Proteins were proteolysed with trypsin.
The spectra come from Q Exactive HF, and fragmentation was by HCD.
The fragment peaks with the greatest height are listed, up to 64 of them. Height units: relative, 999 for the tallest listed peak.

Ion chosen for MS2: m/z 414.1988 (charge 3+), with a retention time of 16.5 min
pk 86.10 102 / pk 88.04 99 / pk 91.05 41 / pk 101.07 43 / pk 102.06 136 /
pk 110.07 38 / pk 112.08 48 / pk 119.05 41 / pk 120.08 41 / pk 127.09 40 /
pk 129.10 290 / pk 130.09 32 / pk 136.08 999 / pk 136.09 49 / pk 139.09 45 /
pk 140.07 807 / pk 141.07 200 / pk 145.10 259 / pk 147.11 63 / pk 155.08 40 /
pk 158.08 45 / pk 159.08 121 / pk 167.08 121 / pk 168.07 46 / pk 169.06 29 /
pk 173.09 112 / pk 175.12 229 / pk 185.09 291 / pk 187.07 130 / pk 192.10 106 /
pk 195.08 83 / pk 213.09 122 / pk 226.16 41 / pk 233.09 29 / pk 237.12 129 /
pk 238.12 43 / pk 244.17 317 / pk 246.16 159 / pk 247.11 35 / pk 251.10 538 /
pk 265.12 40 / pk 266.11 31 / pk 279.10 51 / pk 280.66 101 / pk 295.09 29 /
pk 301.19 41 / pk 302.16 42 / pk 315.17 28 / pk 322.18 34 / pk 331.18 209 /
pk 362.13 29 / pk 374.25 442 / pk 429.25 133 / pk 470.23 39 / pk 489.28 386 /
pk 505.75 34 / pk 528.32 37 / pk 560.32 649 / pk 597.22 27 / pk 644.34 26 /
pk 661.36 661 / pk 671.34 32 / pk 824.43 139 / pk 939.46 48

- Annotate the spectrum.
  175.12 is y1 | 246.16 is y2 | 374.25 is y3 | 489.28 is y4 | 560.32 is y5 | 280.66 is y5(2+) | 661.36 is y6 | 331.18 is y6(2+) | 824.43 is y7 | 939.46 is y8 | 470.23 is y8(2+) | 505.75 is y9(2+) | 644.34 is y6-NH3 | 322.18 is y6-H2O(2+) | 213.09 is b2-H2O | 102.06 is a1 | 145.10 is TA-CO internal | 155.08 is TA-H2O internal | 159.08 is AD-CO internal | 173.09 is TA internal | 187.07 is AD internal | 237.12 is YT-CO internal | 247.11 is YT-H2O internal | 251.10 is DY-CO internal | 265.12 is YT internal | 279.10 is DY internal | 315.17 is ADK internal | 88.04 is Imm-D | 136.08 is Imm-Y

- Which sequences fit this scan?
  ETADYTADKAR - 99%

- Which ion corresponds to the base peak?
  m/z 136.08 is assigned as Imm-Y, that is, the immonium ion of tyrosine.

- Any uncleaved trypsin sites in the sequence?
  1: after K9.

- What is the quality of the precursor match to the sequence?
  +1.1 ppm, based on a calculated m/z of 414.1983.

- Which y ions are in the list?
  y1, y2, y3, y4, y5, y6, y7, y8 and y9.